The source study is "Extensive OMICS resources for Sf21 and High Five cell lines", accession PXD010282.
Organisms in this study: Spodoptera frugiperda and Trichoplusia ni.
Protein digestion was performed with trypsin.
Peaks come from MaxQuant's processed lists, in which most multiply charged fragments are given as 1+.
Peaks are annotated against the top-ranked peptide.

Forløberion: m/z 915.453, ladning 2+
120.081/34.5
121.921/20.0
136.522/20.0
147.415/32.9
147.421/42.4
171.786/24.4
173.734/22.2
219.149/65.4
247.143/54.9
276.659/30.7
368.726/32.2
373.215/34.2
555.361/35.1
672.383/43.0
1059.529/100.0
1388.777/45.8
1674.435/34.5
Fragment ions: y3 373.22 | y9 1059.53 | b2 247.14 | a2 219.15 | F immonium 120.08
Peptide call: VFVDYFPFDLDVPEK
How sure: 60%